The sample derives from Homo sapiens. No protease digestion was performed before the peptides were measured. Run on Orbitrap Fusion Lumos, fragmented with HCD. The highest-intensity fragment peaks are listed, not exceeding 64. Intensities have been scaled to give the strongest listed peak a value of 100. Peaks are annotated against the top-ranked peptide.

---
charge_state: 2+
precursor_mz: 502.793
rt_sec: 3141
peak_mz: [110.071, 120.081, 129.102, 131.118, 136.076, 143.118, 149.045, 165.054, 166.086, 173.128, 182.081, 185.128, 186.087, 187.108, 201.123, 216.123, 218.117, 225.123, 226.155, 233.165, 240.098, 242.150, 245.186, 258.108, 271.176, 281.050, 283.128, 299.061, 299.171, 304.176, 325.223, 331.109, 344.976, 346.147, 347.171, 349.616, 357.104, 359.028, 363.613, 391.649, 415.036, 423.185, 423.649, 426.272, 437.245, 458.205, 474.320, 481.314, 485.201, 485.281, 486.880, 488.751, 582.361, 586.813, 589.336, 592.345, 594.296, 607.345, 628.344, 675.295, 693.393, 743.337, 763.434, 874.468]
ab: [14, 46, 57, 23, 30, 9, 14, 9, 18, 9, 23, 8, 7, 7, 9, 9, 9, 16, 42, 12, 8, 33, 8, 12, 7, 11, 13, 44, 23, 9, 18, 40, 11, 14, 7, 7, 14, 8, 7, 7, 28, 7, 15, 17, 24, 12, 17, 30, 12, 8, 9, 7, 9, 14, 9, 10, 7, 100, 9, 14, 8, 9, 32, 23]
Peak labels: 182.081 y1 +Y, 283.128 y2 +T, 607.345 y5 +PKV, 304.176 y5++, 763.434 y7 +GV, 242.150 b2 +IQ, 299.171 b3 +G, 589.336 y5-H2O, 874.468 y8-NH3, 437.245 y8-H2O++, 225.123 b2-NH3, 271.176 a3, 325.223 VPK internal, 426.272 PKVT internal, 136.076 Imm-Y
Ranked matches:
  IQGVPKVTY [99%]
Explained intensity: 34%
Bond coverage: 5 of 8
Species: Homo sapiens
Precursor neutral mass: 1003.571 Da